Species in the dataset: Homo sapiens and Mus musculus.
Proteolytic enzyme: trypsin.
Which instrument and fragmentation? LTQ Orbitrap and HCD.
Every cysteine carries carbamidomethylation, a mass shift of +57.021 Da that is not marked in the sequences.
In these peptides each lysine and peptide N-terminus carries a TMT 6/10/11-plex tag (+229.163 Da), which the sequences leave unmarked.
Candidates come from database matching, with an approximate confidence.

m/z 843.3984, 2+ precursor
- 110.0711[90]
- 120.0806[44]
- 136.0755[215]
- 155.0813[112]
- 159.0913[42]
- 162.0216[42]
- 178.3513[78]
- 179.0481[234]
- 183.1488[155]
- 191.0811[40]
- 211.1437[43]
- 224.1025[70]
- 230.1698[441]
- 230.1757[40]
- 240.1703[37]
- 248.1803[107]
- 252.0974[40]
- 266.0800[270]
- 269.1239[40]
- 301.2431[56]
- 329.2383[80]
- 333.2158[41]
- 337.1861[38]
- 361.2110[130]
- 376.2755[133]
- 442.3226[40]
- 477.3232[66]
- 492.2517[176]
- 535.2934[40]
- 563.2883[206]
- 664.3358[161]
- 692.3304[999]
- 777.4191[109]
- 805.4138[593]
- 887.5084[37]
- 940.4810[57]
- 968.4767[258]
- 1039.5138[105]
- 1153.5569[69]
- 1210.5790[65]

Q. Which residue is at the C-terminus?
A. C, that is, cysteine.

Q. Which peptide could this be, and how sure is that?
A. MMAEIYANGPISC
Posterior probability: 99%

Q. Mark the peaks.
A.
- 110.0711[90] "unassigned"
- 120.0806[44] "unassigned"
- 136.0755[215] "Y immonium"
- 155.0813[112] "internal GP"
- 159.0913[42] "unassigned"
- 162.0216[42] "unassigned"
- 178.3513[78] "unassigned"
- 179.0481[234] "y1"
- 183.1488[155] "internal PI-CO"
- 191.0811[40] "unassigned"
- 211.1437[43] "internal PI"
- 224.1025[70] "unassigned"
- 230.1698[441] "tag ion"
- 230.1757[40] "unassigned"
- 240.1703[37] "unassigned"
- 248.1803[107] "unassigned"
- 252.0974[40] "unassigned"
- 266.0800[270] "y2"
- 269.1239[40] "internal NGP"
- 301.2431[56] "unassigned"
- 329.2383[80] "unassigned"
- 333.2158[41] "a1"
- 337.1861[38] "unassigned"
- 361.2110[130] "b1"
- 376.2755[133] "unassigned"
- 442.3226[40] "unassigned"
- 477.3232[66] "unassigned"
- 492.2517[176] "b2"
- 535.2934[40] "a3"
- 563.2883[206] "b3"
- 664.3358[161] "a4"
- 692.3304[999] "b4"
- 777.4191[109] "a5"
- 805.4138[593] "b5"
- 887.5084[37] "unassigned"
- 940.4810[57] "a6"
- 968.4767[258] "b6"
- 1039.5138[105] "b7"
- 1153.5569[69] "b8"
- 1210.5790[65] "b9"

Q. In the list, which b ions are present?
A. b1, b2, b3, b4, b5, b6, b7, b8 and b9.

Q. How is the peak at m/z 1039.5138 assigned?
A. m/z 1039.5138: b7, the first 7 residues (MMAEIYA), charge 1+.